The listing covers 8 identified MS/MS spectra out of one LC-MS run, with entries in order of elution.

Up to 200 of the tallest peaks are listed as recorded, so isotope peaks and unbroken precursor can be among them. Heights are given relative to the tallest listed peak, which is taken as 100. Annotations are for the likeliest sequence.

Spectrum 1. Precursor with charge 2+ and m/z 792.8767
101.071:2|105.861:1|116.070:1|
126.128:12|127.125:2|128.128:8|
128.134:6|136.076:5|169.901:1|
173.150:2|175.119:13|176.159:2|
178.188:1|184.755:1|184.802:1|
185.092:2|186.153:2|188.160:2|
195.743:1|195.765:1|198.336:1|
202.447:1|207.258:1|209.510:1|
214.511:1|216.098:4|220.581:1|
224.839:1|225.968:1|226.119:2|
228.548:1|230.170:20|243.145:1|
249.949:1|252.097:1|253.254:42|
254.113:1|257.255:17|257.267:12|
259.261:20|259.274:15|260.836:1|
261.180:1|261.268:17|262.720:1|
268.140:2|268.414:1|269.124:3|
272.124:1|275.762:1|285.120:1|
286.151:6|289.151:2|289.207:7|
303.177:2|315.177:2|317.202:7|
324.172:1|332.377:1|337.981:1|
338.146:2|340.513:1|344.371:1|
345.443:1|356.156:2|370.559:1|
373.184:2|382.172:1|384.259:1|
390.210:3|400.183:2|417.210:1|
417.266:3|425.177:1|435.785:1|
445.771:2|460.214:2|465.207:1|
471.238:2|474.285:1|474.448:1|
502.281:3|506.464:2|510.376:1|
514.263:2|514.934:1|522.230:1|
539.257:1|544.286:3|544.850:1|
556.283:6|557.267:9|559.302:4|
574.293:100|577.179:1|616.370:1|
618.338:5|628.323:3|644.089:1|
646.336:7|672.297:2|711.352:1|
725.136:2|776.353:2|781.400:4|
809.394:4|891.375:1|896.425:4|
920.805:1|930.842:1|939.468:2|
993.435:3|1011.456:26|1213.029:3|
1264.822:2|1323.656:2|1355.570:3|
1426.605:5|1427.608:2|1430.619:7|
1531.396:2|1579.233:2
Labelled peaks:
574.293: y5
1011.456: b8
230.170: cleaved tag
175.119: y1
126.128: reporter
557.267: y5-NH3
128.128: reporter
289.207: a1
317.202: b1
646.336: b5
556.283: y5-H2O
286.151: y2-NH3
128.134: reporter
136.076: imm(Y)
618.338: a5
781.400: a6
559.302: b4
809.394: b6
216.098: int SQ
896.425: b7
502.281: b3
628.323: b5-H2O
417.266: a2
390.210: y3
185.092: int PS
400.183: int PSSQ
127.125: reporter
460.214: y4-NH3
373.184: y3-NH3
776.353: y7
303.177: y2
672.297: y6-NH3
101.071: imm(Q)
272.124: int PSS
474.285: a3
254.113: int PSS-H2O
Peptide candidates:
#1 [+229.1629]-SQGGSYSDPSSQR	very high, 99%

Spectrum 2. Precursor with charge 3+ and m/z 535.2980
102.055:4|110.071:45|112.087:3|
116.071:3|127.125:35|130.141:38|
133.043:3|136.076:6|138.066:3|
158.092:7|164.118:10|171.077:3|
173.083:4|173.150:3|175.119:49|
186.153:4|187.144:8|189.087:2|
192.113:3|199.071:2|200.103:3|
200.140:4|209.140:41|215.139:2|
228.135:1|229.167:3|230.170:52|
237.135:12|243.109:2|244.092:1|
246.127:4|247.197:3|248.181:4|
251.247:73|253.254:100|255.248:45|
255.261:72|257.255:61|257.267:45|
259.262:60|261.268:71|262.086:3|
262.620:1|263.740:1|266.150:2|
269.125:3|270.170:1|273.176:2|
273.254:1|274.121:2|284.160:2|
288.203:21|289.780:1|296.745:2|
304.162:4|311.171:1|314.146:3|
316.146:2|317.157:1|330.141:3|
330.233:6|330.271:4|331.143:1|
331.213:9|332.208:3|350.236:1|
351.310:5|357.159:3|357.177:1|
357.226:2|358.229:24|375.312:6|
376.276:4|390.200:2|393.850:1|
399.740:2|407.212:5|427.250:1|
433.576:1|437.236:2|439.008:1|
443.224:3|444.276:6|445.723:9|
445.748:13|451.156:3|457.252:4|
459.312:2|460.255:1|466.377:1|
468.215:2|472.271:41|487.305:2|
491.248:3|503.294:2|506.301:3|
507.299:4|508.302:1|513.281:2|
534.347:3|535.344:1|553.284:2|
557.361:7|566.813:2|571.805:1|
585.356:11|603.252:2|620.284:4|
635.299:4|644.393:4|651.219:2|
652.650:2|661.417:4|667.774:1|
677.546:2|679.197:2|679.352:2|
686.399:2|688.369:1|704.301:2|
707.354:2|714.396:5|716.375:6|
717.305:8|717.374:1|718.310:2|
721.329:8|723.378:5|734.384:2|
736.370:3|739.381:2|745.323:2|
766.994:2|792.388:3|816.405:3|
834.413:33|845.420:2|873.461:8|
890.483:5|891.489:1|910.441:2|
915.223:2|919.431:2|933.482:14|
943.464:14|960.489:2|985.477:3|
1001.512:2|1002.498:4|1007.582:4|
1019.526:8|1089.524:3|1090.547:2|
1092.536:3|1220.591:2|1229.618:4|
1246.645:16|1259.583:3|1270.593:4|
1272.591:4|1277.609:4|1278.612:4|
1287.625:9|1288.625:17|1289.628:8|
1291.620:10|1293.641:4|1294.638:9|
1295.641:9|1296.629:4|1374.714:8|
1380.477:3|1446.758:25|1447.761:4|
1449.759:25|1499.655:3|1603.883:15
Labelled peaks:
230.170: cleaved tag
175.119: y1
472.271: b2
130.141: reporter
127.125: reporter
358.229: b1
1603.883: precursor
943.464: b6
445.748: y5^2
585.356: b3
331.213: y3^2
1019.526: y6
873.461: y5-NH3
557.361: a3
158.092: y1-NH3
330.233: a1
444.276: a2
714.396: b4
890.483: y5
102.055: imm(E)
1002.498: y6-NH3
304.162: y2
644.393: y3-NH3
661.417: y3
112.087: imm(R-NH3)
1001.512: y6-H2O
566.813: y7^2
437.236: y5-NH3^2
686.399: a4
891.489: y5 iso1
Peptide candidates:
#1 [+229.1629]-QNIENDK[+229.1629]ER	very high, 99%

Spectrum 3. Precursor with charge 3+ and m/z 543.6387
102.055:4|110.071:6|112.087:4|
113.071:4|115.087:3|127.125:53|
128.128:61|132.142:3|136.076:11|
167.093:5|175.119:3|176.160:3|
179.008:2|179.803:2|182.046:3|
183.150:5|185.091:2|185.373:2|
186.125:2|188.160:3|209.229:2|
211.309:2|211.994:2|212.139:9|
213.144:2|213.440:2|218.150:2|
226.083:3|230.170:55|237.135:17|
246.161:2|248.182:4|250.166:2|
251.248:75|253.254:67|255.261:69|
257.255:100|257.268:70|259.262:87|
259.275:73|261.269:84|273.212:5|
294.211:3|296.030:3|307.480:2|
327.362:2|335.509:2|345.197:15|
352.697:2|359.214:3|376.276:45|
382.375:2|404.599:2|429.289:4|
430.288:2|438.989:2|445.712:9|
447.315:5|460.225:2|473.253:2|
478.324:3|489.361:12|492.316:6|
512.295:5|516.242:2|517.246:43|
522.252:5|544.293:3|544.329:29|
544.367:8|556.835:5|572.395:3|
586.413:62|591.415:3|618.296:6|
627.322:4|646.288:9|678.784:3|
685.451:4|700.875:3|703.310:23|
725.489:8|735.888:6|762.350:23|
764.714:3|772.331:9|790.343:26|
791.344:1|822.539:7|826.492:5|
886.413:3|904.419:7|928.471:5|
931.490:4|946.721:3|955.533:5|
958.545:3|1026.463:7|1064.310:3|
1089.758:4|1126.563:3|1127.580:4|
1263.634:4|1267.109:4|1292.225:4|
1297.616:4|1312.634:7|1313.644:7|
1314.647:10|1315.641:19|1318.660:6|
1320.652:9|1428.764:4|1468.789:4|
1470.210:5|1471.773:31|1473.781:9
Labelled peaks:
586.413: y3
128.128: reporter
230.170: cleaved tag
127.125: reporter
376.276: y1
517.246: b3
790.343: b6
703.310: b5
762.350: a6
345.197: b1
489.361: y2
646.288: b4
772.331: b6-H2O
725.489: y4-NH3
1026.463: b8-NH3
822.539: y5-NH3
492.316: y7^2
618.296: a4
522.252: b8^2
556.835: y8^2
627.322: b10^2
102.055: imm(E)
112.087: imm(R-NH3)
791.344: b6 iso1
Peptide candidates:
#1 [+229.1629]-DGDEGSPRPIK[+229.1629]	very high, 99%

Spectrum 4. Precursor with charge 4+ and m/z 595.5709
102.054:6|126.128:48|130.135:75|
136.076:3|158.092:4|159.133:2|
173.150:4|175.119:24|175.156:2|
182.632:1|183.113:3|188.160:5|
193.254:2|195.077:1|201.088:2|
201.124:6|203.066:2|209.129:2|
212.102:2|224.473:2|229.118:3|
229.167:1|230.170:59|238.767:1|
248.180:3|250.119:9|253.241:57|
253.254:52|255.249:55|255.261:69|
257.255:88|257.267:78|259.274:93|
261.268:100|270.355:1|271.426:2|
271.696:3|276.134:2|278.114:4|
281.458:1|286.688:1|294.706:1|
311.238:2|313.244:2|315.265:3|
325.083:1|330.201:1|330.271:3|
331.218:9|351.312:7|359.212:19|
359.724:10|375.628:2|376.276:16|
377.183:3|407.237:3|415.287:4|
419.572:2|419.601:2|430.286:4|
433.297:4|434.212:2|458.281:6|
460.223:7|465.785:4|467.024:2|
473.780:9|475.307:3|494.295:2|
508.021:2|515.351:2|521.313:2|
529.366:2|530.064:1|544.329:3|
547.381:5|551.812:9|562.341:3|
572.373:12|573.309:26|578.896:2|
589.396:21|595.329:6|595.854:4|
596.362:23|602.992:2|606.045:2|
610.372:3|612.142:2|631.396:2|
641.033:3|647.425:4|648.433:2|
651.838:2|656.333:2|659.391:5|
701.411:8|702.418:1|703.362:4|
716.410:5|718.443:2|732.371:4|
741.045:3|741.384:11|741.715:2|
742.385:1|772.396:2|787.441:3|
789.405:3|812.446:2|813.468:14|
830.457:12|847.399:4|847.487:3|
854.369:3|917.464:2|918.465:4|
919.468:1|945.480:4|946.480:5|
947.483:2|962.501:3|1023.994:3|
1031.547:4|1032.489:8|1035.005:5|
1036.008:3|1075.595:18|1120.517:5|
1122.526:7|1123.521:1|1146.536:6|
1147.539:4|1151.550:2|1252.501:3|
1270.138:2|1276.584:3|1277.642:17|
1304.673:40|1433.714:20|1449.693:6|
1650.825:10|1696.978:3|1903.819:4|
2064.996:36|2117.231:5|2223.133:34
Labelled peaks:
130.135: reporter
230.170: cleaved tag
126.128: reporter
1304.673: b8
573.309: b3
175.119: y1
589.396: y3
1433.714: b9
359.212: b1
1075.595: y7
1277.642: y9
572.373: y3-NH3
830.457: y5-NH3
359.724: y4^2
551.812: b6^2
331.218: a1
473.780: y6^2
701.411: y4-NH3
1449.693: y11
102.054: imm(E)
458.281: b2
465.785: b4^2
430.286: a2
158.092: y1-NH3
544.329: int EGK[+229.1629]
847.487: y5
494.295: b5^2
718.443: y4
602.992: y12^3
515.351: y2-NH3
286.688: y3-NH3^2
702.418: y4-NH3 iso1
Peptide candidates:
#1 [+229.1629]-EVDK[+229.1629]GDSDEVEEGK[+229.1629]R	very high, 99%

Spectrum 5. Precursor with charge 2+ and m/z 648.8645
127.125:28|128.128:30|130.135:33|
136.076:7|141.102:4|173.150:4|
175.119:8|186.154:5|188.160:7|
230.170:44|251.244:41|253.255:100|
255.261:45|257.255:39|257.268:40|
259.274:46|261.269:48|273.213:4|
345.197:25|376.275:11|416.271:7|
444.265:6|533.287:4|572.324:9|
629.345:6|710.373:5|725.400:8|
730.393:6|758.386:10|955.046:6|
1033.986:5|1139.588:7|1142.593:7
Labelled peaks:
230.170: cleaved tag
130.135: reporter
128.128: reporter
127.125: reporter
345.197: b1
376.275: y1
758.386: b5
572.324: b3
725.400: y4
416.271: a2
136.076: imm(Y)
629.345: b4
444.265: b2
730.393: a5
Peptide candidates:
#1 [+229.1629]-DVQGEYK[+229.1629]	very high, 98%

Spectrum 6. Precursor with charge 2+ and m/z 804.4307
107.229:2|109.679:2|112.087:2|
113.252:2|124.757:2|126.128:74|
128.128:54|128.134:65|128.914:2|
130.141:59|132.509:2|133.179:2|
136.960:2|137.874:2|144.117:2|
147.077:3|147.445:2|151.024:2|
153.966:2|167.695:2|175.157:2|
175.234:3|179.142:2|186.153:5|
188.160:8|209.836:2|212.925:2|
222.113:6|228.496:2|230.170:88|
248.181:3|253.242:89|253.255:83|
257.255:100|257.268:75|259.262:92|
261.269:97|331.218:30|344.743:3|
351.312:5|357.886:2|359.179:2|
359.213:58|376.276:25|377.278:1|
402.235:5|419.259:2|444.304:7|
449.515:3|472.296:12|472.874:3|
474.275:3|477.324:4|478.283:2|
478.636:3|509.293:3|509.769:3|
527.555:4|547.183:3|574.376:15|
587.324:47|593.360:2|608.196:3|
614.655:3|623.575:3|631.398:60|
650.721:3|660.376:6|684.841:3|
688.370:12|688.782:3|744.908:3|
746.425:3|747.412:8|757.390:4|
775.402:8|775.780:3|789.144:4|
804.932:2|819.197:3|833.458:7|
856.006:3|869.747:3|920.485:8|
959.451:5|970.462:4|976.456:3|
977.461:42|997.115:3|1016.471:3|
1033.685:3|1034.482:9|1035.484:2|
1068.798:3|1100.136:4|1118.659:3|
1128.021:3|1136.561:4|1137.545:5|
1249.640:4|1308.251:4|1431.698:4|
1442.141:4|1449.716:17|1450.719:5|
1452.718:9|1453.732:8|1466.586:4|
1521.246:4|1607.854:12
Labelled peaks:
230.170: cleaved tag
126.128: reporter
128.134: reporter
631.398: y4
130.141: reporter
359.213: b1
128.128: reporter
587.324: b3
977.461: b7
331.218: a1
376.276: y1
574.376: y3
688.370: b4
472.296: b2
1607.854: precursor
1034.482: b8
775.402: b5
747.412: a5
920.485: y7
444.304: a2
833.458: y6
660.376: a4
959.451: b7-H2O
1249.640: y10
477.324: y2
757.390: b5-H2O
1136.561: y9
1016.471: b8-H2O
746.425: y5
1035.484: b8 iso1
377.278: y1 iso1
Peptide candidates:
#1 [+229.1629]-EIDTSSDGPTK[+229.1629]	very high, 99%

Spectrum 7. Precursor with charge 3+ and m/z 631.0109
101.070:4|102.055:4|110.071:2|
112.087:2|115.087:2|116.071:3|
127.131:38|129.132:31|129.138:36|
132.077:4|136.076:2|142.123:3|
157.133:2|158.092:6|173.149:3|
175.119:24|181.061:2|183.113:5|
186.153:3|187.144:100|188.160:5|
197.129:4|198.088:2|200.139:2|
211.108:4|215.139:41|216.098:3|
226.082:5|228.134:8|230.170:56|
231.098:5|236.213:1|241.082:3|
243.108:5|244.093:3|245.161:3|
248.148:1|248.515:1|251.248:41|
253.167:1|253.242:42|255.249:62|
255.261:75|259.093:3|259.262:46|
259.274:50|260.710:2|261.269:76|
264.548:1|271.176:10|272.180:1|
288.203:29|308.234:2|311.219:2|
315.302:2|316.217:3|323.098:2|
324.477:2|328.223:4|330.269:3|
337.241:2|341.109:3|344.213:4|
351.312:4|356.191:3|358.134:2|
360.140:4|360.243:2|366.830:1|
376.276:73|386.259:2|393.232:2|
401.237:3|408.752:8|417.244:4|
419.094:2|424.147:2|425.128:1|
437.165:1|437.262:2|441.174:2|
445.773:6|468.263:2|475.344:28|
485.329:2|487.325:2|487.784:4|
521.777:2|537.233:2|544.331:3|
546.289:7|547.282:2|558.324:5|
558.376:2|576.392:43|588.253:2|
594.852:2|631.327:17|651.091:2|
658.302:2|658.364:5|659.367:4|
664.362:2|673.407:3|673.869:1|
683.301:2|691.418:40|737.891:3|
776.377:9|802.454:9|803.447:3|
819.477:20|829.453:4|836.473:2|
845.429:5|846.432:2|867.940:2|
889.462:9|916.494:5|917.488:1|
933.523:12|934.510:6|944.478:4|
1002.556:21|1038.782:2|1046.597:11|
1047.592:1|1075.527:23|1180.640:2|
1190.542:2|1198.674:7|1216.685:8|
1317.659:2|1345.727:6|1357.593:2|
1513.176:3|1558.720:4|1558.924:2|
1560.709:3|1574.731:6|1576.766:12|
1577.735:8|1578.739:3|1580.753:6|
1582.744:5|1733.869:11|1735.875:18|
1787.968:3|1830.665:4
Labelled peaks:
230.170: cleaved tag
127.131: reporter
129.138: reporter
129.132: reporter
288.203: y2
175.119: y1
1075.527: y9
1002.556: b5
271.176: y2-NH3
776.377: y6
889.462: y7
408.752: b3^2
1216.685: b7
1198.674: b7-H2O
546.289: y4
1345.727: b8
158.092: y1-NH3
558.324: b6^2
344.213: b1
417.244: y3
102.055: imm(E)
316.217: a1
737.891: b9^2
1190.542: y10
112.087: imm(R-NH3)
664.362: b8-H2O^2
437.262: b4^2
658.302: y5-NH3
272.180: y2-NH3 iso1
Peptide candidates:
#1 [+229.1629]-NK[+229.1629]DGEITEEELR	high, 90%

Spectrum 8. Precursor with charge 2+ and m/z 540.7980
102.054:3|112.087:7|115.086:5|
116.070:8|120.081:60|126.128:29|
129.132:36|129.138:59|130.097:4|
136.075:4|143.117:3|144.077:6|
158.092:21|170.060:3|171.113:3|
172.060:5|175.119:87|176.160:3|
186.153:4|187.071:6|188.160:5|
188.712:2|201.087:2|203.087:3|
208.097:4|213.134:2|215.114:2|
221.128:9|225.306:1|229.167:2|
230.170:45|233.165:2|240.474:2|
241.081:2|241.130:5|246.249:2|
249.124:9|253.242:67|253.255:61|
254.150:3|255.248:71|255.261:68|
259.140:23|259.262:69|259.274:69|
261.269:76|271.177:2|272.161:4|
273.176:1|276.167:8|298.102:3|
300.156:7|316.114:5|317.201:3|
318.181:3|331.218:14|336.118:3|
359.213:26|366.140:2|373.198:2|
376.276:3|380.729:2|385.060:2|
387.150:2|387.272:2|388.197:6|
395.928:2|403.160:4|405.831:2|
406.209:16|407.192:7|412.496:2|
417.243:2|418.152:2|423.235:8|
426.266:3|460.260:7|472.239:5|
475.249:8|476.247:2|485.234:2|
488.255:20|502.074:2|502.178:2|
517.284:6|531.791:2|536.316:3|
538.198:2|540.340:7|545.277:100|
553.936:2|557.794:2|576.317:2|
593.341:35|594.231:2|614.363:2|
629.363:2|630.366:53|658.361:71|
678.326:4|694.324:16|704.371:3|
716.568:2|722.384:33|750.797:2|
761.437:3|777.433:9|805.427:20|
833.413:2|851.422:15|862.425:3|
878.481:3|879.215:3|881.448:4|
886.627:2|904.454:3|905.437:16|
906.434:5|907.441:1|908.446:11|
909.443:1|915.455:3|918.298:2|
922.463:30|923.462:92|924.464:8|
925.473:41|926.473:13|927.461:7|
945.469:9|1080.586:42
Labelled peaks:
545.277: b3
175.119: y1
658.361: b4
120.081: imm(F)
129.138: reporter
630.366: a4
230.170: cleaved tag
1080.586: precursor
129.132: reporter
593.341: y5
722.384: y6
126.128: reporter
359.213: b1
259.140: y2-NH3
158.092: y1-NH3
488.255: b2
805.427: b5
406.209: y3-NH3
331.218: a1
777.433: a5
276.167: y2
423.235: y3
460.260: a2
112.087: imm(R-NH3)
300.156: int EGI
517.284: a3
318.181: int GIF
704.371: y6-H2O
536.316: y4
102.054: imm(E)
576.317: y5-NH3
531.791: precursor-H2O^2
Peptide candidates:
#1 [+229.1629]-EEGIFTR	very high, 99%

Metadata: The biological material was derived from Mytilus galloprovincialis. Sample details: material: oocytes; multiplexed conditions: seawater control, DMSO 1.5 M, ethylene glycol 1.5 M, each cryoprotectant with flash freezing or monitored slow freezing; fraction: 2. Peptides were produced with trypsin as the protease. Mass spectrometer: LTQ Orbitrap Elite.